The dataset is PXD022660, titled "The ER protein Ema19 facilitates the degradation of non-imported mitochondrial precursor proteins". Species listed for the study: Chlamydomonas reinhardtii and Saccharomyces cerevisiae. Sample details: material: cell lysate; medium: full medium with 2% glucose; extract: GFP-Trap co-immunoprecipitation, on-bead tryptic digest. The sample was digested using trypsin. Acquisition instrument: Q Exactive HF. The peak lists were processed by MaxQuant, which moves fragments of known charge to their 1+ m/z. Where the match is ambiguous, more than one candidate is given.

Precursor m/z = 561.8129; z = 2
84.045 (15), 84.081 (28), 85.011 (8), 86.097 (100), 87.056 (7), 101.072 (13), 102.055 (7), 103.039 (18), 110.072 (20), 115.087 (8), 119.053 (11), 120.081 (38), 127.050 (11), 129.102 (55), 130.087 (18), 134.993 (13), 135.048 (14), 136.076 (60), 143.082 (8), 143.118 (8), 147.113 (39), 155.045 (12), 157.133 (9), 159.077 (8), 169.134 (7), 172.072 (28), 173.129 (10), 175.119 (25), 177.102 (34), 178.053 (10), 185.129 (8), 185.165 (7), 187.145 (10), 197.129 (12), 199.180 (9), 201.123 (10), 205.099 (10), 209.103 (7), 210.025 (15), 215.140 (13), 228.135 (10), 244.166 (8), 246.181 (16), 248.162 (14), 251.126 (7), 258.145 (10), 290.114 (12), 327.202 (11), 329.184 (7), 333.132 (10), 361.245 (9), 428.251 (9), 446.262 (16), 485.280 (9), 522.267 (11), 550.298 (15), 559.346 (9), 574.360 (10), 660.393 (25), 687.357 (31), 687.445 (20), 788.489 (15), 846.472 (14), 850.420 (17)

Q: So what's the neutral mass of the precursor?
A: 1121.611 Da = 2 × (m/z − 1.00728).

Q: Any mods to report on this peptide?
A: No reportable modification.

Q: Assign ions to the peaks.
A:
- K-NH3 immonium, 84.081
- L/I immonium, 86.097
- N immonium, 87.056
- y1-H2O, 129.102
- y1-NH3, 130.087
- Y immonium, 136.076
- y1, 147.113
- b2-NH3, 155.045
- b2, 172.072
- y2, 248.162
- internal LNV, 327.202
- internal TLN, 329.184
- y3, 361.245
- internal TLNV, 428.251
- y5, 574.360
- y6, 687.445
- y7, 788.489

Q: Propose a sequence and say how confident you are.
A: GNYTLNVITK
Chance of being right: 99%

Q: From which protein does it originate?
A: U3 small nucleolar RNA-associated protein 8 (UTP8, P53276, Saccharomyces cerevisiae), residues 125 to 134.